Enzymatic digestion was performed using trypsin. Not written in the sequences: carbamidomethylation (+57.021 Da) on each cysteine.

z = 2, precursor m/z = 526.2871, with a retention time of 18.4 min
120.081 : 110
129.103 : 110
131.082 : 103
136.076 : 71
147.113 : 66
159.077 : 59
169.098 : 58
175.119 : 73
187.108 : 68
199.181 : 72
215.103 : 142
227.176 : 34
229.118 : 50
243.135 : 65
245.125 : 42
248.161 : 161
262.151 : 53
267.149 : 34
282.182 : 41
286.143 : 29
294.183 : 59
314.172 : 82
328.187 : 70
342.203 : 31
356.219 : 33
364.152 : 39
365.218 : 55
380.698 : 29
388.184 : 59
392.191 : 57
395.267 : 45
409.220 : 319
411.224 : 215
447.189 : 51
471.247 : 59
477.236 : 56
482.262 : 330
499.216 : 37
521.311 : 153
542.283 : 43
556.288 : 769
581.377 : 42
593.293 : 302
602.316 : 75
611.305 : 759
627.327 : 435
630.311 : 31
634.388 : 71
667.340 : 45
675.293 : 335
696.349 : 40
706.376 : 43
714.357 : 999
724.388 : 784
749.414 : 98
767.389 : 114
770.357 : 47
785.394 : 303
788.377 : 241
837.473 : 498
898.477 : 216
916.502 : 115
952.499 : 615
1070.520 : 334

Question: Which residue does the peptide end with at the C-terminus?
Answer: That is lysine (K).

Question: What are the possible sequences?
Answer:
* VDLIEAYTK | high, 99%

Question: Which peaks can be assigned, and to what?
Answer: 129.10 (y1-H2O), 136.08 (Y immonium), 147.11 (y1), 187.11 (a2), 215.10 (b2), 248.16 (y2), 314.17 (int. IEA), 328.19 (b3), 342.20 (int. DLI), 356.22 (int. LIE), 364.15 (int. EAY), 411.22 (y3), 471.25 (int. DLIE), 477.24 (int. IEAY), 482.26 (y4), 593.29 (y5-H2O), 611.31 (y5), 706.38 (y6-H2O), 724.39 (y6), 837.47 (y7), 952.50 (y8)
Likely co-fragmented peptide: SAESKGDLASAFFSR/3 at m/z 524.93, with 159.08 (b2), 175.12 (y1), 262.15 (y2), 409.22 (y3), 556.29 (y4), 627.33 (y5), 675.29 (b7), 714.36 (y6), 785.39 (y7), 788.38 (b8), 898.48 (y8), 1070.52 (y10)